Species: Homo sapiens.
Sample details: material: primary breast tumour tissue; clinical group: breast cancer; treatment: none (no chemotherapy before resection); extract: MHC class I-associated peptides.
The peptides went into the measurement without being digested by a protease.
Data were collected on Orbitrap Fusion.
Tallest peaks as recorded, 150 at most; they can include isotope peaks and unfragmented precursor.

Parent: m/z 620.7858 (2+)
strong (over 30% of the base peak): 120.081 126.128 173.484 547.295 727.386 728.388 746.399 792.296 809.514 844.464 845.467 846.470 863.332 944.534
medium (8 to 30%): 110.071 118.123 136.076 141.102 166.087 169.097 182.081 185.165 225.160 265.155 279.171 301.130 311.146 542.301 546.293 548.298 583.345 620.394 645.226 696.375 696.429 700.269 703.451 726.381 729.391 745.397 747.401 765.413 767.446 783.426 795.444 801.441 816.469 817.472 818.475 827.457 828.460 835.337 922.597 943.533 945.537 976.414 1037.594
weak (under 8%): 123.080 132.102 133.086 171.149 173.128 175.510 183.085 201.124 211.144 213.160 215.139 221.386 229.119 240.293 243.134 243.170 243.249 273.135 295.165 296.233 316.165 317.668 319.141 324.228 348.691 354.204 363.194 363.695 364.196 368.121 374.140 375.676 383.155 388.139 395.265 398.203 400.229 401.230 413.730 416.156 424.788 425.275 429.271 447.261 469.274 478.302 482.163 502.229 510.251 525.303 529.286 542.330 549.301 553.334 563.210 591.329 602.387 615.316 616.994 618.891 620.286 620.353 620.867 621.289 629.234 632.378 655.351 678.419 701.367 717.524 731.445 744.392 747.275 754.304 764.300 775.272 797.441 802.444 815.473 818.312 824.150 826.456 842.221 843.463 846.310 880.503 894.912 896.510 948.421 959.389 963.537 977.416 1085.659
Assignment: YHDDNFAIVF - 0.99
Elemental formula: C59H77N13O17
Calculated monoisotopic mass: 1239.5560 Da
Cleavages seen: 7 of 9
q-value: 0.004
Measured neutral mass: 1239.557 Da
Fragment matches: b7 (863.332), b6 (792.296), F immonium (120.081), a7 (835.337), b2 (301.130), b5 (645.226), b8 (976.414), Y immonium (136.076), H immonium (110.071), y2 (265.155), y1 (166.087), b7-NH3 (846.310), a6 (764.300), a8 (948.421), b8-NH3 (959.389), b3 (416.156), b6-NH3 (775.272), b6-NH3²⁺ (388.139), b8+i (977.416), a2 (273.135)